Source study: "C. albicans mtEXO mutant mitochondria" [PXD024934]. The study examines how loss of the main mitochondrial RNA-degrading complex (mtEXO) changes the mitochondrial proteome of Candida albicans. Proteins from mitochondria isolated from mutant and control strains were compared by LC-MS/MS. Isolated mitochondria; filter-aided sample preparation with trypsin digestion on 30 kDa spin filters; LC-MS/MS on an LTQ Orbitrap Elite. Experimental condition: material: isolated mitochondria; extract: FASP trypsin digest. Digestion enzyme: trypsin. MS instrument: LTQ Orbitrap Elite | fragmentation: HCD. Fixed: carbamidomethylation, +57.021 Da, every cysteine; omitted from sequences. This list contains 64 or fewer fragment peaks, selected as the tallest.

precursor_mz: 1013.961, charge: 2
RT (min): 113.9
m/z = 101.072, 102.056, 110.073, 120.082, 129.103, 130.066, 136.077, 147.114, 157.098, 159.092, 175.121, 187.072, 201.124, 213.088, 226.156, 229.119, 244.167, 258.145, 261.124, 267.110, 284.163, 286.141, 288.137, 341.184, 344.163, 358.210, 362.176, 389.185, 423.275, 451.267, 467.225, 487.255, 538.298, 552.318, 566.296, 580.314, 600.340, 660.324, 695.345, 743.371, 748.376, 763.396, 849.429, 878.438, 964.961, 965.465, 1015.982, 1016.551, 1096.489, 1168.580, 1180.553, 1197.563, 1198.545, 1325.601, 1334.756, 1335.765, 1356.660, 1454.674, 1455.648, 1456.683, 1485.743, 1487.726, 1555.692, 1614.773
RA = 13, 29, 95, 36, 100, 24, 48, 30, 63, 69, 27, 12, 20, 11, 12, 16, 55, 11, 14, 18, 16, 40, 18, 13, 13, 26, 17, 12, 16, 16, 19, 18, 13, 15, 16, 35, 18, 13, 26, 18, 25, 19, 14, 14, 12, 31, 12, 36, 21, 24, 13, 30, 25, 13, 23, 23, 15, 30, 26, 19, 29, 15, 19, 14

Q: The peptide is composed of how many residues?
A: It has 17 residues.

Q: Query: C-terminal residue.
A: Lysine, symbol K.

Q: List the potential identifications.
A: GVEWTEQTMSDYLENPK
Assignment confidence: 0.99
Alternative assignments: none

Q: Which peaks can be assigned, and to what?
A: 101.072 = Q immonium, 102.056 = E immonium, 129.103 = a2, 136.077 = Y immonium, 147.114 = y1, 157.098 = b2, 159.092 = W immonium, 201.124 = internal VE-CO, 226.156 = y2-H2O, 229.119 = internal VE, 244.167 = y2, 258.145 = a3, 286.141 = b3, 288.137 = internal WT, 341.184 = y3-NH3, 358.210 = y3, 487.255 = y4, 600.340 = y5, 763.396 = y6, 878.438 = y7, 965.465 = y8, 1197.563 = y10, 1325.601 = y11, 1454.674 = y12, 1555.692 = y13

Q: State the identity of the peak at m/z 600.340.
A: The ion observed at m/z 600.340 is y5. It represents the last 5 residues (LENPK), charge 1+.

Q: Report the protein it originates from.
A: Cytochrome c (CYC1, P53698), residues 63 to 79.